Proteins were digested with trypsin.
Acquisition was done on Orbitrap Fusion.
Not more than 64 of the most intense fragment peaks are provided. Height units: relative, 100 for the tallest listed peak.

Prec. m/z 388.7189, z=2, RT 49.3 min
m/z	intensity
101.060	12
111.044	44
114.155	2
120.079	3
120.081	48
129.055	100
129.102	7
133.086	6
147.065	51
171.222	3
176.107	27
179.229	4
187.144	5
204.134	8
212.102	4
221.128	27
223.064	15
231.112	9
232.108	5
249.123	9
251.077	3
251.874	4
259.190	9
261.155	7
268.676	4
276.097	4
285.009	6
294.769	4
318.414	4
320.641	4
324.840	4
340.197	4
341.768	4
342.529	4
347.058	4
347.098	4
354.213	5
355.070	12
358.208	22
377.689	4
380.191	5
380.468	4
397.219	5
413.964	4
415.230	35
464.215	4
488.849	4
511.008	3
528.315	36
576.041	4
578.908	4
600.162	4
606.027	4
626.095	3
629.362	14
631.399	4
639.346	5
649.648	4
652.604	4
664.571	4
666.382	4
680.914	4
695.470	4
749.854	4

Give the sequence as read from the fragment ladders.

The neutral mass is 775.423 Da for the 2+ precursor at m/z 388.7189.

y ions: C-terminus first, starting mass water plus a proton (19.018):
y2 204.134: +185.116 = possibly G + K
y3 261.155: +57.021 = G
y4 358.208: +97.053 = P
y5 415.230: +57.022 = G
y6 528.315: +113.085 = L/I
y7 629.362: +101.047 = T
Subtracting the last y ion from MH+: 147.07 = F

What the steps support is FTLGPG<gap 185.116>; they leave the rest open. Read L as L or I.

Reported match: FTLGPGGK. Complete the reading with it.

GK weighs 185.116, for the gap of 185.116.
The whole peptide comes to 775.423 Da, against 775.423 measured.

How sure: 0.99
Explained peaks: 120.081: imm F | 129.102: y1-H2O | 204.134: y2 | 212.102: GPG internal | 221.128: a2 | 231.112: b2-H2O | 249.123: b2 | 261.155: y3 | 340.197: y4-H2O | 358.208: y4 | 415.230: y5 | 528.315: y6 | 629.362: y7